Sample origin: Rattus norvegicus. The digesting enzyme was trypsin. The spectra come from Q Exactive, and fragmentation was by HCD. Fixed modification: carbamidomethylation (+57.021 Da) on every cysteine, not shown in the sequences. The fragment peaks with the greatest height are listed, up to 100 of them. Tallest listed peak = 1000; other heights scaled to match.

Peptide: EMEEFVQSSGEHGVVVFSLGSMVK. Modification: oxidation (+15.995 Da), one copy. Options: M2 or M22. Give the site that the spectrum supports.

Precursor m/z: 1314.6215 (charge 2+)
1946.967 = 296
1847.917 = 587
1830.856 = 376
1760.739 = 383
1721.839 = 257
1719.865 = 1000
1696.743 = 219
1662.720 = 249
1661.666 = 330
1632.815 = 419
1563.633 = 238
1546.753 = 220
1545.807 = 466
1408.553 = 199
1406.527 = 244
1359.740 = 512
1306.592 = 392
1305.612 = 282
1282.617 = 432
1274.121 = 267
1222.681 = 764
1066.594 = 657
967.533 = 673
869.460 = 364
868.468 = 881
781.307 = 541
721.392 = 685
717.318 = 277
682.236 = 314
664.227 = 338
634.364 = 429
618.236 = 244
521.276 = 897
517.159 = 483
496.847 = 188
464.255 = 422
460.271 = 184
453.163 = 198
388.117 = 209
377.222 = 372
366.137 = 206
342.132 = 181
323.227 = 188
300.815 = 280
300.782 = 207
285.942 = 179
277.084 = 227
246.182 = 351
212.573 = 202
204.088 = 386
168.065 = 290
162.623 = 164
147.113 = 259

site: M2 | peptide: EM[Oxidation]EEFVQSSGEHGVVVFSLGSMVK. There is a fit between y5+ at 521.276, y8+ at 868.468 and y17+ at 1719.865 and M2, and none between y5+ at 521.276, y8+ at 868.468 and y17+ at 1719.865 and M22.

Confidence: confident, 99%
Fragment matches: y1+ +K = 147.113 | y2+ +V = 246.182 | y3+ +M = 377.222 | y4+ +S = 464.255 | y5+ +G = 521.276 | y6+ +L = 634.364 | y7+ +S = 721.392 | y8+ +F = 868.468 | y9+ +V = 967.533 | y10+ +V = 1066.594 | y12+ +GV = 1222.681 | y13+ +H = 1359.740 | y15+ +GE = 1545.807 | y16+ +S = 1632.815 | y17+ +S = 1719.865 | y18+ +Q = 1847.917 | y19+ +V = 1946.967 | b2+ +EM[Oxidation] = 277.084 | b5+ +EEF = 682.236 | b6+ +V = 781.307 | b12+ = 1406.527 | b3-CH4SO+ = 342.132 | b3-H2O+ = 388.117 | b4-H2O+ = 517.159 | b5-CH4SO+ = 618.236 | b5-H2O+ = 664.227 | precursor-CH4SO++ = 1282.617 | precursor-H2O++ = 1305.612